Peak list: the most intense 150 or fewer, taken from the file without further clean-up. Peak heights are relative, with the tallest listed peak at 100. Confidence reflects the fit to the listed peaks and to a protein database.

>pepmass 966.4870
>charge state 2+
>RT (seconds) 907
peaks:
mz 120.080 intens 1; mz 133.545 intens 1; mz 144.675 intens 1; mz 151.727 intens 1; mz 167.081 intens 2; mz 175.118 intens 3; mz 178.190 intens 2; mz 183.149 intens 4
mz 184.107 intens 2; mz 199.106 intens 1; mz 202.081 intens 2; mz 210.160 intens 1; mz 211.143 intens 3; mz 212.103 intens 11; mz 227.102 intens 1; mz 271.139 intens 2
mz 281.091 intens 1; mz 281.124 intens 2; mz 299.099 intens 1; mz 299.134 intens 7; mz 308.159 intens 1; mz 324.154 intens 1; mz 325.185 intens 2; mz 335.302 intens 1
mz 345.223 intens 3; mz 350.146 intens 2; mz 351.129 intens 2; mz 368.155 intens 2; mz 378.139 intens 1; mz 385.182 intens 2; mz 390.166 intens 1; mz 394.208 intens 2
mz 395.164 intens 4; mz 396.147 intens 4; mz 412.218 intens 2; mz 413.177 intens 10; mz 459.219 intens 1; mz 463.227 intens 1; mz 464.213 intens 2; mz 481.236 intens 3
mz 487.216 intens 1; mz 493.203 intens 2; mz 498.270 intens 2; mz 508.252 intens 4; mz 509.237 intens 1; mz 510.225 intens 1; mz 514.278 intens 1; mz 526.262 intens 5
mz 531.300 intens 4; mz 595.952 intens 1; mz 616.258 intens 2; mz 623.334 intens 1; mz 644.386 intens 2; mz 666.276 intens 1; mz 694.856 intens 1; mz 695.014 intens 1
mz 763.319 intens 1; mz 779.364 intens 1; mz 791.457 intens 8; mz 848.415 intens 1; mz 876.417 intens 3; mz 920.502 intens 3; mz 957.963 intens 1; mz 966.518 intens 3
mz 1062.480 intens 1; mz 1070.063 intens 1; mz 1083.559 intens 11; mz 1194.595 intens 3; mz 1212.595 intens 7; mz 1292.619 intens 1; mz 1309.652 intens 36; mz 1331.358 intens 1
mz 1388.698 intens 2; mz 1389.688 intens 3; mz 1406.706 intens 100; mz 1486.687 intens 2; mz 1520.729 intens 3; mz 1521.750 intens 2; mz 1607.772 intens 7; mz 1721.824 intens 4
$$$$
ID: IPNSNPPEYEFLWGLR
Match probability: 99%
Mods: none | Formula: C91H130N22O25 | Calculated mass: 1930.9577 Da | Error: +0.9 ppm | Matched intensity: 82% | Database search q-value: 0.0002 | Order not shown by the fragments: I1-P2, G14-L15
Annotated peaks:
- F immonium, 120.080
- y1+, 175.118
- a2+, 183.149
- PN-CO internal, 184.107
- PE-CO internal, 199.106
- NS internal, 202.081
- b2+, 211.143
- PN internal, 212.103
- PE internal, 227.102
- PNS-H2O internal, 281.124
- PNS internal, 299.134
- b3-NH3+, 308.159
- PPE internal, 324.154
- b3+, 325.185
- y3+, 345.223
- PEY internal, 390.166
- b4-H2O+, 394.208
- b4+, 412.218
- PNSN internal, 413.177
- PPEY internal, 487.216
- b5-H2O+, 508.252
- b5-NH3+, 509.237
- y4-NH3+, 514.278
- b5+, 526.262
- y4+, 531.300
- PPEYE internal, 616.258
- y5+, 644.386
- PEYEF internal, 666.276
- y11-H2O++, 694.856
- PEYEFL internal, 779.364
- y6+, 791.457
- y7+, 920.502
- prec-NH3++, 957.963
- y8+, 1083.559
- y9-H2O+, 1194.595
- y9+, 1212.595
- y10-NH3+, 1292.619
- y10+, 1309.652
- y11-H2O+, 1388.698
- y11-NH3+, 1389.688
- y11+, 1406.706
- y13+, 1607.772
- y14+, 1721.824

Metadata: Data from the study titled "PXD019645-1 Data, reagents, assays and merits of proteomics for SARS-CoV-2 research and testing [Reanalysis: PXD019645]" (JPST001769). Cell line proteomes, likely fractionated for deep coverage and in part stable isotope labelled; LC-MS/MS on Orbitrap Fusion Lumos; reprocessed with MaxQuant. The digestion used trypsin. Recorded on Orbitrap Fusion Lumos.